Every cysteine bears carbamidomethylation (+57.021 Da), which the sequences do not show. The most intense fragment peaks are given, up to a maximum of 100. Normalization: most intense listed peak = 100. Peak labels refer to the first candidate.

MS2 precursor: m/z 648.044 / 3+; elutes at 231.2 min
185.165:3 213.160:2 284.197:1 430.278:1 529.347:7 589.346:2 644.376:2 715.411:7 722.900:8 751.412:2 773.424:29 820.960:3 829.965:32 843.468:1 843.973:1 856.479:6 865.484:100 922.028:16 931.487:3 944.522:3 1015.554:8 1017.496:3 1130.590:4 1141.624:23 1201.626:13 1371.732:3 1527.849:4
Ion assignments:
430.278,y4+
529.347,y5+ +V
644.376,y6+ +D
715.411,y7+ +A
931.487,y9+ +TD
1141.624,y11+ +PL
722.900,y13++ +FR
773.424,y14++ +T
829.965,y15++ +L
865.484,y16++ +A
922.028,y17++ +L
213.160,b2+ +VL
284.197,b3+ +A
820.960,y15-H2O++
856.479,y16-H2O++
185.165,a2+
Likeliest peptide: VLALTFRPLTDADVAALR
P(correct): 99%
Chemical formula: C88H148N24O25
Monoisotopic mass: 1941.1047 Da
Backbone bonds with an ion: 11 of 17
Protein: P-type sodium-transporting ATPase4 (ATP4, B9QMJ0)
Position in protein: 770-787

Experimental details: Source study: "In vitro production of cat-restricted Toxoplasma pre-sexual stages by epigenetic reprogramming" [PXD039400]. Species listed for the study: Homo sapiens and Toxoplasma gondii RH. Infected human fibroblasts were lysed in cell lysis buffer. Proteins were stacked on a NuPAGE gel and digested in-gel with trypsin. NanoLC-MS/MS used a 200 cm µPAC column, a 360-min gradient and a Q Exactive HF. Protein cleavage by trypsin. Measured on Q Exactive HF.